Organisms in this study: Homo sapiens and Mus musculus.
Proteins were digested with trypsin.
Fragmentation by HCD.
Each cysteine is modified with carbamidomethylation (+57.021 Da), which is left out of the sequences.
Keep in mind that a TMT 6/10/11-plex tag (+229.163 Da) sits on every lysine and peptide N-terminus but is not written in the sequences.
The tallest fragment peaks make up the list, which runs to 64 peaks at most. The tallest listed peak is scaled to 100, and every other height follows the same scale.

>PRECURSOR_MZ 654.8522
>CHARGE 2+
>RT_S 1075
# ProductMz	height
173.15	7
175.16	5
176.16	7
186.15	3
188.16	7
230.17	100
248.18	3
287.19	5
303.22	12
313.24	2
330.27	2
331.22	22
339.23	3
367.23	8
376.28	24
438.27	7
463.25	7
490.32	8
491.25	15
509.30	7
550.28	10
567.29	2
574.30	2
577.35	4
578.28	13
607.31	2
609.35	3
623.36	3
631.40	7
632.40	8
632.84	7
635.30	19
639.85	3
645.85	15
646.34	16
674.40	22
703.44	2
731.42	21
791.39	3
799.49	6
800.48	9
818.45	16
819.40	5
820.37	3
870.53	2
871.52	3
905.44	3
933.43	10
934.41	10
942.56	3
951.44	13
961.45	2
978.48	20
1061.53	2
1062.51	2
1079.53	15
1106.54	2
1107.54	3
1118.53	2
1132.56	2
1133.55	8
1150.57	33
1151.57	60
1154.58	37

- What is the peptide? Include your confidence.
  - TCSGPSNK (prob. 0.99)

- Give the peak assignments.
  cleaved tag 230.17 | y1+ 376.28 | b1+ 331.22 | y4+ 674.40 | y5+ 731.42 | y7+ 978.48 | b4+ 635.30 | y6+ 818.45 | precursor-NH3++ 646.34 | precursor-H2O++ 645.85 | b2+ 491.25 | b3+ 578.28 | a1+ 303.22 | a3+ 550.28 | b7+ 933.43 | y2+ 490.32 | a2+ 463.25 | y3+ 577.35 | a7+ 905.44 | a4+ 607.31 | y7-NH3+ 961.45

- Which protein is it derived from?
  Protein disulfide isomerase Creld2 (Creld2, Q9CYA0, Mus musculus), residues 203 to 210.

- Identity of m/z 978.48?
  m/z 978.48 represents y7+, namely the last 7 residues (CSGPSNK), charge 1+.

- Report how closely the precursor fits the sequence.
  Against the calculated m/z of 654.8527, the error is -0.8 ppm.